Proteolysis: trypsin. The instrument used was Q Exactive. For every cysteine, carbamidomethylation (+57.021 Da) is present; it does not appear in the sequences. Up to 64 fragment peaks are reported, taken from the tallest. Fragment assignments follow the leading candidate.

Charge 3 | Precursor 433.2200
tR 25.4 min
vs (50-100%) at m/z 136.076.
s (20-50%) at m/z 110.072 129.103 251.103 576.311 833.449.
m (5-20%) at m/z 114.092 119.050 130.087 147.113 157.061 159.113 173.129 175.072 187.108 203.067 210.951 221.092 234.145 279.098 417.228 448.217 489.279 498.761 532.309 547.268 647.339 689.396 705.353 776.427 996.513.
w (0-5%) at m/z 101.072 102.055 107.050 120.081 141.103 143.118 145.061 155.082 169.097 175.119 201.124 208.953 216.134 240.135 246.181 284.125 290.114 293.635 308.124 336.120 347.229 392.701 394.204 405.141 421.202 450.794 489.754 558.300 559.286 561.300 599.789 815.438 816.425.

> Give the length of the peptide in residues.
Peptide length = 12 residues.

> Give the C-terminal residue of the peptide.
It is lysine (K).

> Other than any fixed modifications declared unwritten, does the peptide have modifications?
No.

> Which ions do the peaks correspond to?
y1	147.113
y4	489.279
y5	576.311
y6	689.396
y7	776.427
y8	833.449
y8^2	417.228
y9	996.513
y9^2	498.761
y11^2	599.789
b2	187.108
y1-H2O	129.103
y1-NH3	130.087
y5-H2O	558.300
y5-NH3	559.286
y8-H2O	815.438
y8-NH3	816.425
y9-H2O^2	489.754
y10-H2O^2	547.268
b2-H2O	169.097
b3-H2O	284.125
a2	159.113
internal GS	145.061
internal SL-CO	173.129
internal SD-CO	175.072
internal SL	201.124
internal SD	203.067
internal YG	221.092
internal DY-CO	251.103
internal DY	279.098
internal YGS-H2O	290.114
internal YGS	308.124
internal DYG	336.120
imm. E	102.055
imm. Y	136.076

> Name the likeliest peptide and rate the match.
VSDYGSLSGREK - 0.99

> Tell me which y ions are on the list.
y1, y4, y5, y6, y7, y8, y9 and y11.

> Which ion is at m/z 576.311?
m/z 576.311 is assigned as y5, that is, the last 5 residues (SGREK), charge 1+.

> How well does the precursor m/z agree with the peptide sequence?
The theoretical value, m/z 433.2176, yields a relative error of +5.5 ppm.